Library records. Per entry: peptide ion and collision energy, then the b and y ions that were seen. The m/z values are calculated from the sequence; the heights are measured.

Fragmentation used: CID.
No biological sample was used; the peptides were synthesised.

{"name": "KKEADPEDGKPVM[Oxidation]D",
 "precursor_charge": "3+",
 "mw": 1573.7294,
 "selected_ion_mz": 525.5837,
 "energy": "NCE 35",
 "mz_values": [281.08, 286.66, 335.18, 386.24, 389.18, 399.70, 457.28, 477.20, 485.73, 502.22, 549.77, 572.30, 598.30, 605.30, 647.84, 662.32, 721.35, 723.82, 777.34, 798.40, 906.39, 1003.44],
 "intensity_values": [4, 7, 2, 5, 1, 32, 21, 7, 2, 100, 6, 70, 2, 2, 12, 17, 18, 6, 29, 3, 2, 4],
 "assignment": ["y2", "b5 2+", "b6 2+", "b3", "y7 2+", "b7 2+", "b4", "y4", "b9 2+", "y9 2+", "b10 2+", "b5", "b11 2+", "y5", "b12 2+", "y6", "b13 2+", "y13 2+", "y7", "b7", "y8", "y9"]}

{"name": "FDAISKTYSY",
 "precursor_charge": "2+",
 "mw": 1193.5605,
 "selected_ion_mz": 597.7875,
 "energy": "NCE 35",
 "mz_values": [182.08, 263.10, 269.11, 334.14, 432.18, 447.22, 463.73, 466.74, 507.25, 524.25, 533.22, 534.26, 661.32, 662.35, 748.35, 763.40, 861.44, 926.46, 932.47, 1013.49, 1047.50],
 "intensity_values": [8, 28, 14, 39, 4, 19, 1, 2, 13, 1, 3, 6, 14, 7, 100, 5, 21, 18, 32, 19, 3],
 "assignment": ["y1", "b2", "y2", "b3", "y3", "b4", "b8 2+", "y8 2+", "b9 2+", "y9 2+", "y4", "b5", "y5", "b6", "y6", "b7", "y7", "b8", "y8", "b9", "y9"]}

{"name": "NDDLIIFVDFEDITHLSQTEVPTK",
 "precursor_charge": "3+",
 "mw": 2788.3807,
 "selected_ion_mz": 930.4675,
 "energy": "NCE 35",
 "mz_values": [345.21, 444.28, 445.23, 458.19, 501.78, 570.31, 571.27, 573.32, 674.37, 677.37, 684.36, 734.89, 799.41, 802.43, 831.42, 872.94, 889.46, 894.43, 950.97, 979.99, 994.49, 1002.55, 1045.52, 1053.52, 1058.52, 1109.04, 1110.07, 1139.61, 1166.61, 1173.56, 1192.59, 1223.09, 1240.65, 1271.62, 1280.66, 1321.63, 1338.18],
 "intensity_values": [6, 4, 3, 8, 1, 1, 11, 4, 1, 2, 6, 2, 3, 3, 4, 7, 3, 4, 1, 15, 2, 2, 3, 47, 2, 3, 100, 2, 26, 4, 2, 17, 1, 2, 6, 2, 2],
 "assignment": ["y3", "y4", "y8 2+", "b4", "y9 2+", "y10 2+", "b5", "y5", "y6", "y12 2+", "b6", "y13 2+", "y14 2+", "y7", "b7", "y15 2+", "y8", "b15 2+", "b16 2+", "y17 2+", "b17 2+", "y9", "b9", "y18 2+", "b18 2+", "b19 2+", "y19 2+", "y10", "y20 2+", "b20 2+", "b10", "b21 2+", "y11", "b22 2+", "y22 2+", "b11", "y23 2+"]}

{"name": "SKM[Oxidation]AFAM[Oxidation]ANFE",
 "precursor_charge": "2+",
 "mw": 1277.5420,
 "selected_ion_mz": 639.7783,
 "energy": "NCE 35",
 "mz_values": [216.13, 295.13, 326.66, 363.17, 400.18, 409.17, 434.21, 435.70, 480.21, 492.72, 566.25, 581.28, 596.26, 627.24, 652.31, 698.28, 799.35, 845.35, 870.38, 916.39, 984.43, 1063.42, 1131.50],
 "intensity_values": [5, 43, 2, 4, 3, 10, 24, 3, 32, 16, 100, 73, 13, 45, 30, 59, 49, 24, 29, 9, 56, 17, 9],
 "assignment": ["b2", "y2", "b6 2+", "b3", "b7 2+", "y3", "b4", "b8 2+", "y4", "b9 2+", "b10 2+", "b5", "y10 2+", "y5", "b6", "y6", "b7", "y7", "b8", "y8", "b9", "y9", "b10"]}

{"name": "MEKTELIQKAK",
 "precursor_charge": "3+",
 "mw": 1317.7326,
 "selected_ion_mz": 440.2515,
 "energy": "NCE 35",
 "mz_values": [147.11, 173.63, 195.10, 245.62, 261.09, 294.20, 310.14, 346.24, 350.74, 366.68, 389.19, 415.26, 423.23, 465.78, 474.30, 487.25, 490.23, 529.83, 551.30, 587.39, 594.35, 619.28, 700.47, 732.36, 829.51, 845.44, 930.56],
 "intensity_values": [9, 1, 4, 3, 26, 13, 6, 2, 83, 35, 70, 25, 65, 22, 26, 4, 8, 100, 6, 73, 4, 54, 3, 6, 1, 2, 3],
 "assignment": ["y1", "y3 2+", "b3 2+", "b4 2+", "b2", "y5 2+", "b5 2+", "y3", "y6 2+", "b6 2+", "b3", "y7 2+", "b7 2+", "y8 2+", "y4", "b8 2+", "b4", "y9 2+", "b9 2+", "y5", "y10 2+", "b5", "y6", "b6", "y7", "b7", "y8"]}

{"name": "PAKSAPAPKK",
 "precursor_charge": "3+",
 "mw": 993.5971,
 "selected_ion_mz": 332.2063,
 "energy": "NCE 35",
 "mz_values": [147.11, 169.10, 186.63, 228.13, 270.68, 275.21, 276.66, 297.19, 306.20, 312.18, 349.71, 360.71, 372.26, 384.22, 413.76, 424.75, 443.30, 449.28, 455.26, 540.35, 552.31, 623.35, 698.42],
 "intensity_values": [16, 20, 8, 15, 100, 3, 17, 15, 6, 36, 12, 7, 82, 7, 26, 50, 12, 31, 28, 19, 2, 15, 4],
 "assignment": ["y1", "b2", "y3 2+", "b5 2+", "y5 2+", "y2", "b6 2+", "b3", "y6 2+", "b7 2+", "y7 2+", "b8 2+", "y3", "b4", "y8 2+", "b9 2+", "y4", "y9 2+", "b5", "y5", "b6", "b7", "y7"]}

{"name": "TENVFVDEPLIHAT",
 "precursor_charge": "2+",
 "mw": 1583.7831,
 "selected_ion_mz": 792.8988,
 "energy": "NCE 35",
 "mz_values": [231.10, 328.16, 345.14, 441.25, 444.21, 554.33, 571.30, 591.28, 651.38, 677.85, 690.35, 697.85, 733.37, 742.38, 780.43, 805.37, 895.45, 934.42, 994.52, 1031.47, 1141.59, 1144.55, 1240.66, 1257.64, 1354.70],
 "intensity_values": [3, 11, 12, 3, 28, 4, 6, 19, 57, 13, 31, 5, 18, 3, 18, 6, 92, 23, 61, 2, 100, 4, 9, 16, 8],
 "assignment": ["b2", "y3", "b3", "y4", "b4", "y5", "y10 2+", "b5", "y6", "y12 2+", "b6", "b12 2+", "b13 2+", "y13 2+", "y7", "b7", "y8", "b8", "y9", "b9", "y10", "b10", "y11", "b11", "y12"]}

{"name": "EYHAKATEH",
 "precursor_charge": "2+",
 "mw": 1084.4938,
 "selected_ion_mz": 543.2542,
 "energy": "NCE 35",
 "mz_values": [156.08, 285.12, 328.67, 386.17, 397.20, 430.17, 457.20, 465.72, 478.73, 501.21, 585.30, 629.30, 656.34, 700.34, 793.40, 801.39, 930.43],
 "intensity_values": [8, 4, 3, 6, 100, 21, 17, 21, 46, 13, 21, 6, 37, 3, 10, 5, 32],
 "assignment": ["y1", "y2", "y6 2+", "y3", "y7 2+", "b3", "y4", "b8 2+", "y8 2+", "b4", "y5", "b5", "y6", "b6", "y7", "b7", "b8"]}

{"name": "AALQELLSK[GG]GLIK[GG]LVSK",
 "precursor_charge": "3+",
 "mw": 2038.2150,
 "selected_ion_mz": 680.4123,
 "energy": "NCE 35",
 "mz_values": [234.14, 256.17, 333.21, 344.72, 384.22, 401.26, 446.30, 457.81, 486.32, 513.27, 534.81, 563.32, 607.39, 619.86, 626.35, 650.90, 688.44, 707.44, 739.43, 763.99, 797.47, 801.52, 826.47, 828.51, 854.01, 892.54, 903.55, 914.60, 947.06, 949.08, 971.62, 984.60, 1068.60, 1125.63, 1213.76, 1238.71, 1351.79],
 "intensity_values": [14, 8, 10, 1, 6, 11, 19, 10, 11, 12, 4, 6, 22, 7, 21, 100, 37, 57, 29, 40, 14, 47, 14, 81, 6, 50, 8, 10, 50, 28, 25, 7, 10, 6, 3, 6, 4],
 "assignment": ["y2", "b3", "y3", "y5 2+", "b4", "y6 2+", "y4", "y7 2+", "y8 2+", "b5", "b9 2+", "b10 2+", "y9 2+", "b11 2+", "b6", "y10 2+", "y5", "y11 2+", "b7", "y12 2+", "b13 2+", "y6", "b8", "y13 2+", "b14 2+", "y14 2+", "b15 2+", "y7", "b16 2+", "y15 2+", "y8", "y16 2+", "b9", "b10", "y9", "b11", "b12"]}

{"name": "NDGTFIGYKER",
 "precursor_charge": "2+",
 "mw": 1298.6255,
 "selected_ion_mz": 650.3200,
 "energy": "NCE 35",
 "mz_values": [230.08, 287.10, 304.16, 383.22, 388.15, 432.26, 456.75, 498.74, 507.27, 535.79, 563.26, 593.30, 595.32, 765.43, 912.49, 1013.54, 1070.56, 1125.52],
 "intensity_values": [3, 2, 4, 2, 4, 9, 6, 2, 5, 100, 4, 14, 8, 22, 24, 4, 5, 3],
 "assignment": ["b2", "b3", "y2", "y6 2+", "b4", "y3", "y7 2+", "b9 2+", "y8 2+", "y9 2+", "b10 2+", "y10 2+", "y4", "y6", "y7", "y8", "y9", "b10"]}

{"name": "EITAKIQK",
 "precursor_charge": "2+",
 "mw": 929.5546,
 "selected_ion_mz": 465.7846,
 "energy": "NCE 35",
 "mz_values": [243.13, 344.72, 388.26, 401.26, 516.35, 587.39, 688.44, 784.46],
 "intensity_values": [20, 50, 10, 30, 20, 20, 100, 20],
 "assignment": ["b2", "y6 2+", "y3", "y7 2+", "y4", "y5", "y6", "b7"]}

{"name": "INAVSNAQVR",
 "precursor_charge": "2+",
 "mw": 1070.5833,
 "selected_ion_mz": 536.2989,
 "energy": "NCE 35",
 "mz_values": [175.12, 228.13, 274.19, 299.17, 387.22, 398.24, 402.25, 422.74, 473.28, 479.76, 485.27, 587.33, 599.31, 670.35, 674.36, 773.43, 798.41, 844.46, 897.48, 958.51],
 "intensity_values": [6, 21, 7, 34, 1, 20, 11, 4, 12, 10, 5, 14, 3, 2, 100, 33, 3, 47, 5, 3],
 "assignment": ["y1", "b2", "y2", "b3", "y7 2+", "b4", "y3", "y8 2+", "y4", "y9 2+", "b5", "y5", "b6", "b7", "y6", "y7", "b8", "y8", "b9", "y9"]}

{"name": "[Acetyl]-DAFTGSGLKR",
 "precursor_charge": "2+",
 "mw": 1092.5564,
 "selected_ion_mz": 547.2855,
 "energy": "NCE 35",
 "mz_values": [175.12, 229.08, 280.68, 303.21, 309.19, 359.71, 376.15, 416.30, 433.25, 460.23, 468.77, 473.32, 477.20, 534.22, 560.35, 617.37, 718.42, 865.49],
 "intensity_values": [3, 4, 2, 2, 2, 17, 11, 3, 22, 5, 100, 8, 10, 1, 10, 40, 47, 4],
 "assignment": ["y1", "b2", "y5 2+", "y2", "y6 2+", "y7 2+", "b3", "y3", "y8 2+", "b9 2+", "y9 2+", "y4", "b4", "b5", "y5", "y6", "y7", "y8"]}

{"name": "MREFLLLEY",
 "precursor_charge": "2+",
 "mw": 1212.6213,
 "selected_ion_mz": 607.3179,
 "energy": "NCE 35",
 "mz_values": [182.08, 288.15, 311.12, 395.72, 417.19, 424.21, 452.26, 516.78, 537.29, 541.80, 564.26, 650.38, 677.34, 790.43, 903.51, 926.49, 1032.55, 1082.59],
 "intensity_values": [8, 2, 17, 1, 5, 25, 12, 100, 13, 3, 5, 3, 24, 63, 86, 2, 53, 1],
 "assignment": ["y1", "b2", "y2", "b6 2+", "b3", "y3", "b7 2+", "b8 2+", "y4", "y8 2+", "b4", "y5", "b5", "b6", "b7", "y7", "b8", "y8"]}